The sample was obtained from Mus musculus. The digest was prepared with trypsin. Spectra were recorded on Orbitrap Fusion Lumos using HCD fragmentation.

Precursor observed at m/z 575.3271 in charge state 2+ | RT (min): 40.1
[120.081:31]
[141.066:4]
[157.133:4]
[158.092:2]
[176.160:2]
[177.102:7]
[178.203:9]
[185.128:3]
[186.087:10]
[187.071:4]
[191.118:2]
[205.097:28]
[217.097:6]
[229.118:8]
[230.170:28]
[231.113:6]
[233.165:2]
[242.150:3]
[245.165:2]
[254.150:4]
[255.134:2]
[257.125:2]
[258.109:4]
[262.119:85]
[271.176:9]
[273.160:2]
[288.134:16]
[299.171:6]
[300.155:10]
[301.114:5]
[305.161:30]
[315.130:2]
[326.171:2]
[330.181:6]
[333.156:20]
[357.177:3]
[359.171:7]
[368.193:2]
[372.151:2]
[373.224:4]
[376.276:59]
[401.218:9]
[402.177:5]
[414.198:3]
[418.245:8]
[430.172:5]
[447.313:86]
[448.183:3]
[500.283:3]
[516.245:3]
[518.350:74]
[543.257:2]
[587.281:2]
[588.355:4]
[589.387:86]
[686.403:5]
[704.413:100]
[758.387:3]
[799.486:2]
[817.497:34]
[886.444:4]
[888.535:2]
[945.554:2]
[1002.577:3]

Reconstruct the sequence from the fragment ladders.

The neutral mass of the precursor (m/z 575.3271, 2+) is 1148.640 Da.

y-ion series, C-terminus onward, starting at 19.018 (water plus a proton):
y1 376.276: +357.258 = K(+229.16)
y2 447.313: +71.037 = A
y3 518.350: +71.037 = A
y4 589.387: +71.037 = A
y5 704.413: +115.026 = D
y6 817.497: +113.084 = L/I
y7 888.535: +71.038 = A
y8 945.554: +57.019 = G
y9 1002.577: +57.023 = G
Last y ion to MH+: 147.07 = F

Starting from a proton (1.007), the b series reads from the N-terminus:
b2 205.097: +204.090 = a mass that would fit F + G
b3 262.119: +57.022 = G
b4 333.156: +71.037 = A

With a calculated mass of 1148.639 Da, FGGALDAAAK(+229.16) is the matched peptide. Caveat: nothing in these steps tells L from I.

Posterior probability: 99%
Labelled peaks:
mz,ion
120.08,immonium F
157.13,int(AL-28)
177.10,a2
185.13,int(AL)
186.09,int(GGA)
187.07,int(DA)
205.10,b2
229.12,int(LD)
230.17,intact tag
242.15,int(GAL)
258.11,int(DAA)
262.12,b3
299.17,int(GGAL)
300.16,int(ALD)
305.16,a4
333.16,b4
357.18,int(GALD)
376.28,y1
447.31,y2
518.35,y3
543.26,b6-18
589.39,y4
686.40,y5-18
704.41,y5
799.49,y6-18
817.50,y6
888.54,y7
945.55,y8
1002.58,y9